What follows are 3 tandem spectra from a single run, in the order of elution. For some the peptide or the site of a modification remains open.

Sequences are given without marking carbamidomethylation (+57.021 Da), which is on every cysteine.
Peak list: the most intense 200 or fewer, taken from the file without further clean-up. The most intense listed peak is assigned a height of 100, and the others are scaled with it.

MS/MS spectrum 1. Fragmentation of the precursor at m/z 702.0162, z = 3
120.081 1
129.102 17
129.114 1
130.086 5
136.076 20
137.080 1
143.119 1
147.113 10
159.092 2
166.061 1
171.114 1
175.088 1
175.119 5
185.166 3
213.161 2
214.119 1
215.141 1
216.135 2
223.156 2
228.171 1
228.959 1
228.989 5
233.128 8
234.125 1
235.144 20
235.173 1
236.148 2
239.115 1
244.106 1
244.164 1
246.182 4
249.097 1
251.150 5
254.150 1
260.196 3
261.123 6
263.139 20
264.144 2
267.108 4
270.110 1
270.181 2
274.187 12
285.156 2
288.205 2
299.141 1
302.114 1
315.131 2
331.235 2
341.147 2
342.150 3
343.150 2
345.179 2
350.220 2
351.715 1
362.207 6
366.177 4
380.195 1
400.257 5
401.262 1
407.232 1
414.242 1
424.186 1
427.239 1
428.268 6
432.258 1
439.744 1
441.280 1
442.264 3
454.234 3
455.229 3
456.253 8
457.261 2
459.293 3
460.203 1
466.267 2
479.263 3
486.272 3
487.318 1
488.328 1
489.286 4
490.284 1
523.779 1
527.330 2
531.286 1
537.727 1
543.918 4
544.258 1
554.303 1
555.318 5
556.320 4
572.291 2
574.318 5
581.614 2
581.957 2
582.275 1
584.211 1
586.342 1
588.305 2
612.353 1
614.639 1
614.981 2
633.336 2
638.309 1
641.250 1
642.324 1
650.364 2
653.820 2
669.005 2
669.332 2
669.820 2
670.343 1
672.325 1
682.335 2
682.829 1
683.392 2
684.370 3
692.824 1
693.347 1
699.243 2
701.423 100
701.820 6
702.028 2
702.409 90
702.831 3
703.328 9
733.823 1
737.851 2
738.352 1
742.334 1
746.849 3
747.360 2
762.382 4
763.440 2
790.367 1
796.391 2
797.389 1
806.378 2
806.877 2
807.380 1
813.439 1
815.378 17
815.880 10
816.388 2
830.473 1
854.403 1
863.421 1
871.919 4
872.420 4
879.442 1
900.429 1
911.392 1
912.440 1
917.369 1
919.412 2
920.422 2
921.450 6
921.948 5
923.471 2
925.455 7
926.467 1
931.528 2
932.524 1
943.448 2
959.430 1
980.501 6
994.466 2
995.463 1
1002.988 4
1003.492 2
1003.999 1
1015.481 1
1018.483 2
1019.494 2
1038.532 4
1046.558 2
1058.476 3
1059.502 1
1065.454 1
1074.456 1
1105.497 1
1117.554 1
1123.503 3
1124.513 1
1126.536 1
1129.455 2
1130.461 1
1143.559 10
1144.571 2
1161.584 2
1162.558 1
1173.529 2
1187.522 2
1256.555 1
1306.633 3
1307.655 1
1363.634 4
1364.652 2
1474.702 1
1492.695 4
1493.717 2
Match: VYVIHEW[+15.9949]DDTQKDQALK
Match probability: 90%
Explained intensity: 38%
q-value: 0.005
Peak annotations: b2 263.14; imm. Y 136.08; a2 235.14; y1-H2O 129.10; y13++ 815.38; y13++ iso1 815.88; y10-H2O 1143.56; y1 147.11; b7-H2O 925.46; b3 362.21; y15++ 921.45; internal IH 251.15; y15++ iso1 921.95; y5 574.32; y1-NH3 130.09; y14++ 871.92; y14++ iso1 872.42; internal HE 267.11; y11 1363.63; y16++ 1002.99; y12 1492.70; y4 459.29; y12++ 746.85; y2 260.20; b8 1058.48; internal VI-CO 185.17; y4-NH3 442.26; internal VIHE 479.26; imm. W 159.09; y10 1161.58; y16++ iso1 1003.49; y8 931.53; internal VI 213.16; y13++ iso2 816.39; y13-NH3++ 806.88; y10-H2O++ 572.29; internal DQA 315.13; y8++ 466.27; y13-H2O++ 806.38; y9 1046.56; y12-H2O++ 737.85; b2 iso1 264.14; y3 331.24; a2 iso1 236.15; y16-NH3++ 994.47; internal VIH 350.22; y10-H2O iso1 1144.57; b9 1173.53; y11++ 682.34; internal IH-CO 223.16; y14+++ 581.61; y9++ 523.78; y14-NH3++ 863.42; internal HEW[+15.9949]D 584.21; y7 830.47; b5 612.35; y15+++ 614.64; internal IHE 380.20; imm. Y iso1 137.08; internal HE-CO 239.12; y7-NH3++ 407.23; y16++ iso2 1004.00; y7-NH3 813.44; y13-NH3++ iso1 807.38; y12-H2O 1474.70; internal HE-H2O 249.10; y6++ 351.72; y12-H2O++ iso1 738.35; y4-H2O 441.28; y15-H2O++ 912.44; y8 iso1 932.52; b10-H2O 1256.56; b11-H2O++ 692.82

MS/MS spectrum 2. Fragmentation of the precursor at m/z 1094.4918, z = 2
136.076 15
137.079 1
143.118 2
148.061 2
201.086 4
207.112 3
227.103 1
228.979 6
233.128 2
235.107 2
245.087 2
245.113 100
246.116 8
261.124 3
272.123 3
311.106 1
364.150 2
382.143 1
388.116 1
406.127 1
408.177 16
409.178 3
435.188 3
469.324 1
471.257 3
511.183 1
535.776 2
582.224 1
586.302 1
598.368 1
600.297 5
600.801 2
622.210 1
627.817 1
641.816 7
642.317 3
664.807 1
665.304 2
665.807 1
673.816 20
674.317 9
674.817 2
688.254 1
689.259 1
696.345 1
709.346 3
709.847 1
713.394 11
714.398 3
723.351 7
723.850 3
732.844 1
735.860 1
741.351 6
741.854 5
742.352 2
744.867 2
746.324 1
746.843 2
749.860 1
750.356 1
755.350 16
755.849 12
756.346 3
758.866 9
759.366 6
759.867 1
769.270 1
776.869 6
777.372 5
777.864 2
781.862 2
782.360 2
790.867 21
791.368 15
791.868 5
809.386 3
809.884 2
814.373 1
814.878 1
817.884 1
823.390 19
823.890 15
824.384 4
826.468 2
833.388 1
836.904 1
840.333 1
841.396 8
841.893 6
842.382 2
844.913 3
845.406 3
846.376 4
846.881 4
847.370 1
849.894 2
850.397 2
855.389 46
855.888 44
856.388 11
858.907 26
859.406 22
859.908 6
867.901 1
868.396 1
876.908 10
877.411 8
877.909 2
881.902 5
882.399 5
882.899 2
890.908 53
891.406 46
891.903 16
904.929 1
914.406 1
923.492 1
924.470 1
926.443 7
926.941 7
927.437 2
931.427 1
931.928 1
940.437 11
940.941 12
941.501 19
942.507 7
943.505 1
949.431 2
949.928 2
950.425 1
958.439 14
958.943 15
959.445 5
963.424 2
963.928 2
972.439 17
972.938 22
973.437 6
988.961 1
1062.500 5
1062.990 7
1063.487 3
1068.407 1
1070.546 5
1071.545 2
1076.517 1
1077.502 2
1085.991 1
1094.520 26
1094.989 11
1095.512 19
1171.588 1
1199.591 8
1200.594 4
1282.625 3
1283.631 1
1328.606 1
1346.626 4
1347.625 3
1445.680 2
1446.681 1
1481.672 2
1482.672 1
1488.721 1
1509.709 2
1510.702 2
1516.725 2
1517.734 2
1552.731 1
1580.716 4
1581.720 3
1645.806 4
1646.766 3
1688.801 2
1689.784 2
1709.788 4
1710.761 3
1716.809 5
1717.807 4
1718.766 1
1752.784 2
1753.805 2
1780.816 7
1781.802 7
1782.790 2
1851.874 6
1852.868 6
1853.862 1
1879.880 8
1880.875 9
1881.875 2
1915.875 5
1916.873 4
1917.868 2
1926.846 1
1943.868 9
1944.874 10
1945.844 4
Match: K[+14.0157]GIREDLDEEM[+15.9949]YAEAYPE
Match probability: 80%
Peak annotations: y2 245.11; b15++ 890.91; b15++ iso1 891.41; b14++ 855.39; b14++ iso1 855.89; b16++ iso1 972.94; b13++ 790.87; b11++ 673.82; b8 941.50; b16++ 972.44; b15++ iso2 891.90; b12++ 755.35; y3 408.18; imm. Y 136.08; b13++ iso1 791.37; b12++ iso1 755.85; b14++ iso2 856.39; b6 713.39; b16 iso1 1944.87; b11++ iso1 674.32; b16 1943.87; b16-CH4SO iso1 1880.88; b16-CH4SO 1879.88; y2 iso1 246.12; b10 1199.59; b8 iso1 942.51; b15 1780.82; b16++ iso2 973.44; b15-H2O++ iso1 882.40; b9 1070.55; b10++ 600.30; b15-CH4SO 1716.81; b15-H2O++ 881.90; b13++ iso2 791.87; a16 1915.88; b11 1346.63; b15-CH4SO iso1 1717.81; b14-H2O++ 846.38; a16 iso1 1916.87; b10 iso1 1200.59; b14-H2O++ iso1 846.88; b13 1580.72; internal AE 201.09; internal AEA 272.12; b6 iso1 714.40; internal YP 261.12; b12++ iso2 756.35; y3 iso1 409.18; internal YAEA 435.19; b13 iso1 1581.72; b11-CH4SO 1282.63; b11 iso1 1347.63; internal YA-CO 207.11; b10++ iso1 600.80; b11-NH3++ 665.30; b11++ iso2 674.82; b16-H2O++ 963.42; b15-H2O++ iso2 882.90; b13-H2O++ 781.86; a16 iso2 1917.87; internal YA 235.11; b16-CH4SO iso2 1881.88; y1 148.06; internal YAE 364.15; b13-CH4SO 1516.73; b9++ 535.78; b16-H2O++ iso1 963.93; b13-CH4SO iso1 1517.73; b9 iso1 1071.55; internal YP-CO 233.13; b13-H2O++ iso1 782.36; b11-CH4SO iso1 1283.63; a10 1171.59; internal EEM[+15.9949]-H2O 388.12; b5 598.37; b16-NH3 1926.85; internal EEM[+15.9949] 406.13; b11-NH3++ iso1 665.81; y2-H2O 227.10; a13 1552.73; b8-NH3 924.47; internal M[+15.9949]Y 311.11; b11-H2O++ 664.81; b4 469.32; internal M[+15.9949]YA 382.14; imm. Y iso1 137.08; b8-H2O 923.49; internal EM[+15.9949]YA 511.18; b11-H2O 1328.61; b8 iso2 943.51

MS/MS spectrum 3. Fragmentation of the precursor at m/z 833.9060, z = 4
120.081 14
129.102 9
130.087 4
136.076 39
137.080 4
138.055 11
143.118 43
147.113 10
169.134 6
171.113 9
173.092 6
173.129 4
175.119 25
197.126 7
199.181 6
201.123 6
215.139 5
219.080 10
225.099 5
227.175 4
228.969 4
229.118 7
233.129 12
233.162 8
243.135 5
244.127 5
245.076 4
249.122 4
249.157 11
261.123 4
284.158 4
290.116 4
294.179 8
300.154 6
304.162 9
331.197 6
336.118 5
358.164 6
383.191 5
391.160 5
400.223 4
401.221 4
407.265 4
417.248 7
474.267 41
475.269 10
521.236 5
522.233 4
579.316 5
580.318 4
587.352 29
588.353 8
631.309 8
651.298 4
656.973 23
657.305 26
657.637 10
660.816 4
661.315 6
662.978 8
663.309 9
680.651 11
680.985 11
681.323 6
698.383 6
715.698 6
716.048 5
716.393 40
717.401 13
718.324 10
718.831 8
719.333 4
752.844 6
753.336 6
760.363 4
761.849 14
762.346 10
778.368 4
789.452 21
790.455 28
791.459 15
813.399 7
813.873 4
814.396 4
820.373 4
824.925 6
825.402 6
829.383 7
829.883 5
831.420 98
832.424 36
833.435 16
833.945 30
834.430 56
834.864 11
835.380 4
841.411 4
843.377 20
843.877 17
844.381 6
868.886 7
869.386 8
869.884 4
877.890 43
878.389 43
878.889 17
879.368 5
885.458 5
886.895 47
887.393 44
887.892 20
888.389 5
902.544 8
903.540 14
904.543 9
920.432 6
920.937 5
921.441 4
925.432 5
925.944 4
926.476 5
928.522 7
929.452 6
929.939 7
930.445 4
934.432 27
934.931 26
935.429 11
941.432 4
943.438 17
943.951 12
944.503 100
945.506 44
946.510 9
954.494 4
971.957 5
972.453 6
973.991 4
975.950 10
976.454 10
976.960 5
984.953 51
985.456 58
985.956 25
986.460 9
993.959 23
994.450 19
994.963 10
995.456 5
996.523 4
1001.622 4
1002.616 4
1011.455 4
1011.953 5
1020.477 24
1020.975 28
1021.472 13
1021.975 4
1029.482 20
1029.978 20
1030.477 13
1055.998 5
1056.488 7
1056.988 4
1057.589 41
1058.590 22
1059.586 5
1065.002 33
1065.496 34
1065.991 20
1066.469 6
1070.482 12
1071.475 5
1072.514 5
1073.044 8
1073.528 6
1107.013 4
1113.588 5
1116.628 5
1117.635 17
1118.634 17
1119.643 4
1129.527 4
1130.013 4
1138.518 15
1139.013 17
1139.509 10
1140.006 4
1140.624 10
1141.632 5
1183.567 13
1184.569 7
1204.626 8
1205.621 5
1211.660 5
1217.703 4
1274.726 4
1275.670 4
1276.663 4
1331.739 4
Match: no reliable match

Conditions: Sample conditions: organism: Metallosphaera javensis; material: whole cells; treatment: none (host monoculture). The protease here was trypsin. Acquired on Orbitrap Exploris 480 with HCD.